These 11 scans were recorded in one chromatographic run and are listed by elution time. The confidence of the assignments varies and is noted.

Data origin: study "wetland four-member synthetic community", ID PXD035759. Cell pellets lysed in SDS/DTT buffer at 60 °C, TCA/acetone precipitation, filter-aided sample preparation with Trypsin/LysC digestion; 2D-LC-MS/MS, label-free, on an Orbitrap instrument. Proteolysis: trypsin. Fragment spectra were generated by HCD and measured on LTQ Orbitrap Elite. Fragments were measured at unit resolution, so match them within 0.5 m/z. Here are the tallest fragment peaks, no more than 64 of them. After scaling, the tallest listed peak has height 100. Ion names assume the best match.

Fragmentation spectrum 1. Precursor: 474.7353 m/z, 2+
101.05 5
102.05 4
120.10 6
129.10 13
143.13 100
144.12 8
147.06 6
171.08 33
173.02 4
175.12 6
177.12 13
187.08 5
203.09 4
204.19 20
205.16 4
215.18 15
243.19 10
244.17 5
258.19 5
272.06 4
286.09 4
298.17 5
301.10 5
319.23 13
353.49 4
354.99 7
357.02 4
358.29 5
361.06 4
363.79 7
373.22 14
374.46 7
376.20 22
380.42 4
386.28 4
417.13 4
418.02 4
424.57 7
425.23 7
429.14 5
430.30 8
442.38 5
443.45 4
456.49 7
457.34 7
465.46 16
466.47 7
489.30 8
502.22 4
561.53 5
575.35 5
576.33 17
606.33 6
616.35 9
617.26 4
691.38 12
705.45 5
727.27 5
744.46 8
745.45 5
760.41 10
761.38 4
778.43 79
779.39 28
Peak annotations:
y2	204.19
y3	319.23
y4	376.20
y5	489.30
y6	576.33
y7	691.38
y8	778.43
b2	171.08
b3	258.19
b4	373.22
y1-H2O	129.10
y4-H2O	358.29
y8-H2O	760.41
y9-H2O++	430.30
b8-H2O	727.27
a2	143.13
y8 13C	779.39
Matches:
#1 AVSDSLGN(deam)GK - 98%
Modifications: deamidation on N8
Elemental formula: C38H65N11O17
Precursor mass error: +0.1 ppm
Backbone bonds with an ion: 7 of 9
Protein: DUF362 domain-containing protein (Ccel_0906, B8I8P5)
Location: 246-255
Organism: Ruminiclostridium cellulolyticum
Order taken from the database: A1-V2, G9-K10

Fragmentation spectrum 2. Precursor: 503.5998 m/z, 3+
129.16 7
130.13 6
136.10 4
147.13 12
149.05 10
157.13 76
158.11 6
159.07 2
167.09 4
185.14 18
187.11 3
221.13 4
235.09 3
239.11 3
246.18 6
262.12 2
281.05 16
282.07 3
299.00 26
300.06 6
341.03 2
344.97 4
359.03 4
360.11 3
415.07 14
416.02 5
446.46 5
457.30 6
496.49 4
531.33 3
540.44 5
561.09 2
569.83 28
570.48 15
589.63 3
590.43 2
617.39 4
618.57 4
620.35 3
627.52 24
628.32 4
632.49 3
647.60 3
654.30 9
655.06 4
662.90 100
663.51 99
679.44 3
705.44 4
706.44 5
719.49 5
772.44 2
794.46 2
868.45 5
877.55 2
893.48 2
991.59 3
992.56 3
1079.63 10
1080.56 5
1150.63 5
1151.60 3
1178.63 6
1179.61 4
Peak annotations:
y1	147.13
y2	246.18
y4	457.30
y5	620.35
y7	877.55
y8	991.59
y8++	496.49
y9++	569.83
y10++	627.52
y11++	662.90
y12++	719.49
b2	185.14
b2-H2O	167.09
a2	157.13
y11-NH3++ or y11-H2O++	654.30
Imm-Y	136.10
Matches:
#1 AIADFNTRYPNVK - 99%
Modifications: none
Elemental formula: C68H105N19O20
Precursor mass error: -0.5 ppm
Backbone bonds with an ion: 10 of 12
Protein: Extracellular solute-binding protein family 1 (Ccel_2112, B8I424)
Location: 77-89
Organism: Ruminiclostridium cellulolyticum
Order taken from the database: T7-R8, P10-N11

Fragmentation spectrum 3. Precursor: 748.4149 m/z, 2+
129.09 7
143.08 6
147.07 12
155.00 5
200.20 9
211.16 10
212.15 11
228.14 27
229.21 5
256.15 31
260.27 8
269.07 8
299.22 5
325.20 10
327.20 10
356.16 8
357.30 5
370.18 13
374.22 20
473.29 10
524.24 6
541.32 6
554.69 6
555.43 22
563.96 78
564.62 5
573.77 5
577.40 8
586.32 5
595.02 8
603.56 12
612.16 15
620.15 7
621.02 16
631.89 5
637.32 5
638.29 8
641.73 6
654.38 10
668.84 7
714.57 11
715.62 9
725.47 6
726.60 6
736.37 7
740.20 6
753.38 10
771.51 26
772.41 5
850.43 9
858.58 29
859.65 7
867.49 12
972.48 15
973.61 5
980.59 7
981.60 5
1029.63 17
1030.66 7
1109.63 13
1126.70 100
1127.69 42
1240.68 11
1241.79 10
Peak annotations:
y1	147.07
y2	260.27
y3	374.22
y4	473.29
y5	586.32
y7	714.57
y8	771.51
y9	858.58
y10	972.48
y11	1029.63
y12	1126.70
y12++	563.96
y13	1240.68
y13++	621.02
b2	143.08
b3	256.15
b4	370.18
b6	524.24
b7	638.29
b8	725.47
y1-H2O	129.09
y3-H2O	356.16
y12-NH3	1109.63
a3	228.14
y8 13C	772.41
y9 13C	859.65
y10 13C	973.61
y11 13C	1030.66
y12 13C	1127.69
y13 13C	1241.79
Matches:
#1 AAINPGNSGGALVNIK - 99%
Modifications: none
Elemental formula: C64H110N20O21
Precursor mass error: -0.1 ppm
Backbone bonds with an ion: 13 of 15
Protein: Peptidase S1 and S6 chymotrypsin/Hap (Ccel_1890, B8I395)
Location: 368-383
Organism: Ruminiclostridium cellulolyticum
Order taken from the database: G10-A11

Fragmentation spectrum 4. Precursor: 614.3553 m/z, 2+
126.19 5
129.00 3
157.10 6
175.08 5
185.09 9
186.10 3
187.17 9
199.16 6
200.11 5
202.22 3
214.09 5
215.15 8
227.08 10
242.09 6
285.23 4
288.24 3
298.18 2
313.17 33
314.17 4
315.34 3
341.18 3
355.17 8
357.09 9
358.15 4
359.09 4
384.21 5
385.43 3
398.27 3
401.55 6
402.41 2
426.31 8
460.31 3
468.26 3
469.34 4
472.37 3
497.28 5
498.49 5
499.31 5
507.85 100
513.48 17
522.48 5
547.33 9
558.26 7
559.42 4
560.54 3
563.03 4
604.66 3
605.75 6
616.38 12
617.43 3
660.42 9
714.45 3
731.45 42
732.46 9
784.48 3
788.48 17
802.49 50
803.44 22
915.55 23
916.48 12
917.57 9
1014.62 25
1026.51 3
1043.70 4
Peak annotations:
y1	175.08
y2	288.24
y4	472.37
y5	559.42
y6	616.38
y7	731.45
y8	802.49
y9	915.55
y10	1043.70
b2	185.09
b3	313.17
b4	426.31
b5	497.28
y3-NH3	384.21
y7-NH3	714.45
y8-H2O	784.48
y10-NH3	1026.51
y10-H2O++	513.48
a3	285.23
a4	398.27
a5	469.34
y6 13C	617.43
y7 13C	732.46
y8 13C	803.44
y9 13C	916.48
Matches:
#1 LAQLAN(deam)GSALIR - 95%
Modifications: deamidation on N6
Elemental formula: C53H94N16O17
Precursor mass error: -1.8 ppm
Backbone bonds with an ion: 9 of 11
Protein: Polyribonucleotide nucleotidyltransferase (pnp, B8I2R5)
Location: 21-32
Organism: Ruminiclostridium cellulolyticum
Order taken from the database: L1-A2, A9-L10

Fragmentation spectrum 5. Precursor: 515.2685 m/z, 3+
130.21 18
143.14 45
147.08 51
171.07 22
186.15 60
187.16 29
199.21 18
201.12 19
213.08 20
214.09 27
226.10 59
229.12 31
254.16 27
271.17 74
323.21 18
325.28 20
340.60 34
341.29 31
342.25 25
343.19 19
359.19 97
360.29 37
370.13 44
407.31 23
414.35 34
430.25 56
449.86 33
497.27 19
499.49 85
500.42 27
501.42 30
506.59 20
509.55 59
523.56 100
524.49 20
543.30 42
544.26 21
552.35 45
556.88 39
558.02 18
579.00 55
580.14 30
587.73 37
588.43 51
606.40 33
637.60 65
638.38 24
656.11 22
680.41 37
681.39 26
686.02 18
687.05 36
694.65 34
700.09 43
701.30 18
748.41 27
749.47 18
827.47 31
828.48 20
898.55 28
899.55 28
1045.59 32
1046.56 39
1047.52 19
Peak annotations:
y1	147.08
y3	359.19
y4	430.25
y5	543.30
y6	680.41
y6++	340.60
y7	827.47
y7++	414.35
y8	898.55
y8++	449.86
y9	1045.59
y9++	523.56
y10++	587.73
y11++	637.60
y12++	694.65
b2	271.17
b3	370.13
b8++	501.42
b2-NH3	254.16
precursor-H2O+++	509.55
y7 13C	828.48
Matches:
#1 (fo)-KNVEFAFHLAPDK - 70%
#2 K(fo)NVEFAFHLAPDK - 15%
The doubt is over which residue is modified.
Protein: Glucanase (Ccel_0732, B8I7V4)
Location: 162-174
Organism: Ruminiclostridium cellulolyticum

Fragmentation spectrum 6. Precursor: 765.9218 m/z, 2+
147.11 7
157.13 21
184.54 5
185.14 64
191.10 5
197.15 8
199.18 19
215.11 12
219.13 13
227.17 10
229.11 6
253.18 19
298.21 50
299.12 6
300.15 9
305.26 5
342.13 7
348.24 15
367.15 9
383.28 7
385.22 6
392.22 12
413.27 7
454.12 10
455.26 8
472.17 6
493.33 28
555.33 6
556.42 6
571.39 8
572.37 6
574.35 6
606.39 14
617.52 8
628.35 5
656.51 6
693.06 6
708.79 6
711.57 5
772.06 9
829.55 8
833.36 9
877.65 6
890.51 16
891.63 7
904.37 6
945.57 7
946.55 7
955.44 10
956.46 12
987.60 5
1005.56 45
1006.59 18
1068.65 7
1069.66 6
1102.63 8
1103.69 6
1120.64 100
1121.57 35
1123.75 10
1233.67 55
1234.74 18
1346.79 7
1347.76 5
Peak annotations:
y1	147.11
y3	305.26
y4	392.22
y5	493.33
y6	606.39
y8	833.36
y9	890.51
y10	1005.56
y11	1120.64
y12	1233.67
y12++	617.52
y13	1346.79
b2	185.14
b3	298.21
y10-H2O	987.60
y11-H2O	1102.63
a2	157.13
a4	383.28
y9 13C	891.63
y10 13C	1006.59
y11-H2O 13C	1103.69
y11 13C	1121.57
y12 13C	1234.74
y13 13C	1347.76
Matches:
#1 IAIIDN(deam)GNLLTSGTK - 98%
Modifications: deamidation on N6
Elemental formula: C66H115N17O24
Precursor mass error: -0.7 ppm
Backbone bonds with an ion: 11 of 14
Protein: ABC transporter related (Ccel_0966, B8I968)
Location: 199-213
Organism: Ruminiclostridium cellulolyticum
Order taken from the database: I1-A2, N8-L9, G13-T14

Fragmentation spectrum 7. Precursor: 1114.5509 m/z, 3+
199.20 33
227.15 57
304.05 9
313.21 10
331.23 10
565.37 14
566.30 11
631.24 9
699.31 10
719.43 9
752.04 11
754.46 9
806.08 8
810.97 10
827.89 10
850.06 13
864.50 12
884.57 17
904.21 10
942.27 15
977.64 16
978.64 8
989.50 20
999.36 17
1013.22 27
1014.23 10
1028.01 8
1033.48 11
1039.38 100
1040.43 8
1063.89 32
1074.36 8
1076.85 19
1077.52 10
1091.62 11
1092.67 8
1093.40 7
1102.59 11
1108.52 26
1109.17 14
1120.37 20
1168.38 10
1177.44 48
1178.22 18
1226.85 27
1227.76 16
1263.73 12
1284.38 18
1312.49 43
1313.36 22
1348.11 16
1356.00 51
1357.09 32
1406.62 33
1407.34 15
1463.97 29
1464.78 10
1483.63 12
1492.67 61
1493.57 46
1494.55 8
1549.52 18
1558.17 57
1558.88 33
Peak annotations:
y3	331.23
y5	565.37
y8	864.50
y10	1091.62
y12	1263.73
y15++	810.97
y16++	884.57
y17++	942.27
y18++	977.64
y19++	1013.22
y20++	1063.89
y21++	1120.37
y22++	1177.44
y23++	1226.85
y25++	1312.49
y26++	1356.00
y26+++	904.21
y27++	1406.62
y28++	1463.97
y29++	1492.67
y30++	1558.17
y31+++	1076.85
b2	227.15
b6	631.24
b11	1102.59
b20++	1039.38
y3-H2O	313.21
a2	199.20
precursor-H2O+++	1108.52
y10 13C	1092.67
Matches:
#1 ILMGDTSGNVNLTAADFNKDGDINAIDYAALK isolated at M+1 - 50%
#2 ILMGDTSGN(deam)VNLTAADFNKDGDINAIDYAALK - 25%
#3 ILMGDTSGNVN(deam)LTAADFNKDGDINAIDYAALK - 10%
#4 ILMGDTSGNVNLTAADFN(deam)KDGDINAIDYAALK - 10%
Deamidation and a 13C precursor both add about 1 Da.
Protein: Glucanase (cel9Q, Q0PRN4)
Location: 678-709
Organism: Ruminiclostridium cellulolyticum

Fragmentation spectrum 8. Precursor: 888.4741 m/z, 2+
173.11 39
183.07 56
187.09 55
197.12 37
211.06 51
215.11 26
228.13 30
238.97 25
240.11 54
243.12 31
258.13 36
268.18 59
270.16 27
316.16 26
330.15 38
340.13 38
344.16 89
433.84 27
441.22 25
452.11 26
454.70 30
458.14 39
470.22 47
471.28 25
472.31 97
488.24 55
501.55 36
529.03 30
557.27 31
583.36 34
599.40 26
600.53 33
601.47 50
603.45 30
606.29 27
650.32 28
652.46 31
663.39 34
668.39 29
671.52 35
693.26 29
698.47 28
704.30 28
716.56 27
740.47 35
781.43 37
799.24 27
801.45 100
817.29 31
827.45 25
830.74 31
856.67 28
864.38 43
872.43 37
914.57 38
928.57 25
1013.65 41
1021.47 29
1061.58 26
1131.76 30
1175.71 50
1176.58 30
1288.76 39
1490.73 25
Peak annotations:
y3	344.16
y4	472.31
y7	801.45
y8	914.57
y8++	458.14
y9	1061.58
y10	1175.71
y11	1288.76
y13	1490.73
y14++	781.43
b2	215.11
b5	488.24
b2-H2O	197.12
b3-H2O	268.18
b5-H2O	470.22
b6-H2O	583.36
b7-NH3	698.47
a2	187.09
a3	258.13
y5 or b6	601.47
y10 13C	1176.58
Matches:
#1 LTASDLNFISIEKPID - 99%
Modifications: none
Elemental formula: C80H130N18O27
Precursor mass error: -0.9 ppm
Backbone bonds with an ion: 9 of 15
Protein: tRNA-specific 2-thiouridylase MnmA (mnmA, B8I3D5)
Location: 285-300
Organism: Ruminiclostridium cellulolyticum
Order taken from the database: L1-T2, S4-D5, S10-E12, P14-D16

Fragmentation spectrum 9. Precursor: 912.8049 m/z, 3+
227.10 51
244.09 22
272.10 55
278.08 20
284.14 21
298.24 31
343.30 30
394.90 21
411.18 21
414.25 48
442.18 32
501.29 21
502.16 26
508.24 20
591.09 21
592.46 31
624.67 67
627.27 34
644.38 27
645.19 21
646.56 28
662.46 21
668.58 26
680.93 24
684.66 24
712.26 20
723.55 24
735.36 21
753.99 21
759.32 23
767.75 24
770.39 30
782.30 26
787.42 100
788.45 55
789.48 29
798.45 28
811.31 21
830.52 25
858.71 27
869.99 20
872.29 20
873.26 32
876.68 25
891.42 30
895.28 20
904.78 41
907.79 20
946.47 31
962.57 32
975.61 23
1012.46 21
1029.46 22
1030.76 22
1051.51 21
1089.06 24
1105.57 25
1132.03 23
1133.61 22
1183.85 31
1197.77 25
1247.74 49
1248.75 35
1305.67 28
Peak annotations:
y7	787.42
y11	1247.74
y22++	1183.85
b3	272.10
b5	442.18
b9	872.29
b19++	975.61
y10-NH3	1133.61
a3	244.09
b17++ or y8	858.71
y7 13C	788.45
y11 13C	1248.75
Matches:
#1 SALVALESTSTDINSPEYAPIVALM(ox)K - 75%

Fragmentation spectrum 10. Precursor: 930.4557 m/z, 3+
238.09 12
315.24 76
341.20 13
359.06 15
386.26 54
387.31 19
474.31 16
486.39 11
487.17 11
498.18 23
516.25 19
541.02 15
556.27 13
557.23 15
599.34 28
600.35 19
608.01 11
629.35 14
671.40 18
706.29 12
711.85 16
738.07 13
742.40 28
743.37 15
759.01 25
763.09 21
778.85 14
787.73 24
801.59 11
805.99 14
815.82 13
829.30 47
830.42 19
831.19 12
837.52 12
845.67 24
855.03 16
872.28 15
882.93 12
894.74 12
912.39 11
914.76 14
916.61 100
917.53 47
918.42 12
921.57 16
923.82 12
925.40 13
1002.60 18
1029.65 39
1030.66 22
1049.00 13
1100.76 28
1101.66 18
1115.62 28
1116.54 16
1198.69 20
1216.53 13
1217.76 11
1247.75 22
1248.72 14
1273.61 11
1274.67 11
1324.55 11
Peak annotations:
y3	315.24
y4	386.26
y6	556.27
y7	671.40
y8	742.40
y9	829.30
y10	916.61
y11	1029.65
y12	1100.76
y13	1247.75
y16++	759.01
y17++	787.73
y19++	894.74
b5	516.25
b6	629.35
b9	1002.60
b10	1115.62
b11	1216.53
b12	1273.61
b16++	845.67
b11-H2O	1198.69
b15-H2O++	763.09
y8 13C	743.37
y9 13C	830.42
y10 13C	917.53
y11 13C	1030.66
y12 13C	1101.66
b10 13C	1116.54
y13 13C	1248.72
b12 13C	1274.67
Matches:
#1 ESGLELD(-h2o)EFLTGPTAM(ox)AISSADAVAPAK - 50%
#2 ESGLELDE(-h2o)FLTGPTAM(ox)AISSADAVAPAK - 30%
The doubt is over which residue is modified.

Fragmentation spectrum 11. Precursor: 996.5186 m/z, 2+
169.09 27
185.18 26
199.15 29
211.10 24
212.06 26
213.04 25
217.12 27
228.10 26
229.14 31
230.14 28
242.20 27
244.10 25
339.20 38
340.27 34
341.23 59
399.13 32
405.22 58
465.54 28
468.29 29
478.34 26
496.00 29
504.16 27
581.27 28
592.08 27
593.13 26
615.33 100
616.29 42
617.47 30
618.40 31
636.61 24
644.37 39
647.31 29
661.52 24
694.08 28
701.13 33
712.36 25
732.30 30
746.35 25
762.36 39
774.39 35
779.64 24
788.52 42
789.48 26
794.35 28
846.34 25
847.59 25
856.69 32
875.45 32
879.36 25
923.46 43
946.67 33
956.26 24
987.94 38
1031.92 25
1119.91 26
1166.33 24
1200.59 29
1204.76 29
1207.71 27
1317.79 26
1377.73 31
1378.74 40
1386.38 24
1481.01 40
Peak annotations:
y3	405.22
y5	615.33
y6	762.36
y7	875.45
y10	1204.76
y11	1317.79
y12	1481.01
b7	788.52
b12	1377.73
a6	647.31
precursor-H2O++	987.94
y5 13C	616.29
b7 13C	789.48
Matches:
#1 GNPN(deam)KYITEVLFPIKEE - 50%
#2 GN(deam)PNKYITEVLFPIKEE - 45%
The doubt is over which residue is modified.
Protein: Transcription activator effector binding (Ccel_3263, B8I0Z6)
Location: 135-151
Organism: Ruminiclostridium cellulolyticum